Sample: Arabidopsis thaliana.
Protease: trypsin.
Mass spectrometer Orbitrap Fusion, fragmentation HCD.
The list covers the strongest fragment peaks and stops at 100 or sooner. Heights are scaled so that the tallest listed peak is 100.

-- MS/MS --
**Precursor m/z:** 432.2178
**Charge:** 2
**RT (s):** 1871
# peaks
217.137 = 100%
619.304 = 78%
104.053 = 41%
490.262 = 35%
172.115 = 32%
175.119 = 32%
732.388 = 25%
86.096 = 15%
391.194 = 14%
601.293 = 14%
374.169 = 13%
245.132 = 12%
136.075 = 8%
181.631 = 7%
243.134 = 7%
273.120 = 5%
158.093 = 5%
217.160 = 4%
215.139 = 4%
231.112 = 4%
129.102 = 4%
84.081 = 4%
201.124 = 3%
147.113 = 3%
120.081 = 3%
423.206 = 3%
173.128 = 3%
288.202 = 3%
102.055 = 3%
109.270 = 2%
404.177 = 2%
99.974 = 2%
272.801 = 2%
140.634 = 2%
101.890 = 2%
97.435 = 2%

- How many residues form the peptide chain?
  The peptide is 7 residues long.

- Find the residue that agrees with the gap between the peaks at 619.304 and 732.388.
  For a gap of 113.084, the match is leucine or isoleucine (L/I), with residue mass 113.084.

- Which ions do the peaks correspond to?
  175.119 = y1, 391.194 = y3, 490.262 = y4, 619.304 = y5, 732.388 = y6, 245.132 = b2, 158.093 = y1-NH3, 273.120 = y2-NH3, 601.293 = y5-H2O, 217.137 = a2, 173.128 = int(VT-CO), 201.124 = int(VT), 215.139 = int(LE-CO), 243.134 = int(LE), 86.096 = imm L/I, 102.055 = imm E, 104.053 = imm M

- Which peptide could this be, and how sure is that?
  * MLEVTDR | 98%

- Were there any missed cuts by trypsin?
  Count: 0.